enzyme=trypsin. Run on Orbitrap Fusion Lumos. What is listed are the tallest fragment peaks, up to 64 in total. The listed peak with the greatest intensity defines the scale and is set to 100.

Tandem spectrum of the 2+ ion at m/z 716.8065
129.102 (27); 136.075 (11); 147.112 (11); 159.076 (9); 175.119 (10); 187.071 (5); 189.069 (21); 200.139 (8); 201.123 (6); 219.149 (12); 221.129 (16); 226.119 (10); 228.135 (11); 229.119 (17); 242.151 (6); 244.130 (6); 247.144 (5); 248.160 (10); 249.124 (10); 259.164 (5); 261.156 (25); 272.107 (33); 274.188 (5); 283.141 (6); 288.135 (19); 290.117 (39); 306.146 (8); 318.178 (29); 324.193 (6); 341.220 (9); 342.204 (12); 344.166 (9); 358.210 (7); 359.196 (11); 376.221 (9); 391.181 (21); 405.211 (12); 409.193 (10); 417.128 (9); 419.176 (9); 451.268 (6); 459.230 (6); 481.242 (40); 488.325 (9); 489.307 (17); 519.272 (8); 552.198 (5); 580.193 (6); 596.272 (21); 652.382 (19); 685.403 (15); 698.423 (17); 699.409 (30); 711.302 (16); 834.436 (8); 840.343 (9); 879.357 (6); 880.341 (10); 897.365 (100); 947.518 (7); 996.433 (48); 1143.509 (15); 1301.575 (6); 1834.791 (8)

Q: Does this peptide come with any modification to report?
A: None.

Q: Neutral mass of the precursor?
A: Neutral mass: 1431.598 Da; formula: (m/z − 1.00728) × 2.

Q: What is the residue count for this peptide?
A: Length: 13 residues.

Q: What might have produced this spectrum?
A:
1. MGTFVGEDDYGNK, confident

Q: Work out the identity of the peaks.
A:
- 129.102: y1-H2O
- 136.075: Y immonium
- 147.112: y1
- 159.076: GT internal
- 187.071: GE internal
- 189.069: b2
- 219.149: FV-CO internal
- 221.129: TF-CO internal
- 244.130: y2-NH3
- 247.144: FV internal
- 249.124: TF internal
- 261.156: y2
- 272.107: b3-H2O
- 288.135: GTF-H2O internal
- 290.117: b3
- 306.146: GTF internal
- 318.178: y3
- 417.128: GEDD internal
- 419.176: b4-H2O
- 481.242: y4
- 596.272: y5
- 711.302: y6
- 840.343: y7
- 879.357: y8-H2O
- 880.341: y8-NH3
- 897.365: y8
- 996.433: y9
- 1143.509: y10
- 1301.575: y12

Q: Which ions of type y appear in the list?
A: y1, y2, y3, y4, y5, y6, y7, y8, y9, y10 and y12.

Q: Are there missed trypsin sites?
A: None were missed.

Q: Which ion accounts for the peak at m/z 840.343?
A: m/z 840.343 represents y7, namely the last 7 residues (EDDYGNK), charge 1+.

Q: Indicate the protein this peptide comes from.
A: NADH dehydrogenase [ubiquinone] 1 alpha subcomplex subunit 12 (g.21287, A0A1B6EZ87, Cuerna arida), residues 34 to 46.